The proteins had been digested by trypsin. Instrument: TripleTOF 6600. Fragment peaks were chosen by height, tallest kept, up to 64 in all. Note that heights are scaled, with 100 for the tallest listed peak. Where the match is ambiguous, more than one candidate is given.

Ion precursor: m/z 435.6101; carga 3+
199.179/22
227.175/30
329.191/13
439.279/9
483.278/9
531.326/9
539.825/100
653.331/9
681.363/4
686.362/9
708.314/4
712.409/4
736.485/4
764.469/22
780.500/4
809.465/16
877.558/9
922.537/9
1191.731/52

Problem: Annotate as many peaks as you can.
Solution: y3 +GPR at 329.19; y7 at 712.41; y8 +P at 809.47; y9^2 +R at 483.28; y10^2 +L at 539.83; y11 +L at 1191.73; b2 +LL at 227.18; b7 at 764.47; b8 +L at 877.56; b8^2 at 439.28; a2 at 199.18

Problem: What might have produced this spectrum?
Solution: LLLRPGNLVGPR, probability 99%

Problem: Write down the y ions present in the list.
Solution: y3, y7, y8, y9, y10 and y11.

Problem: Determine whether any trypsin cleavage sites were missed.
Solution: None were missed.

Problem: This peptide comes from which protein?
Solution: NEDD8-activating enzyme E1 catalytic subunit (LOC101506033, A0A1S2YP26), residues 19 to 30.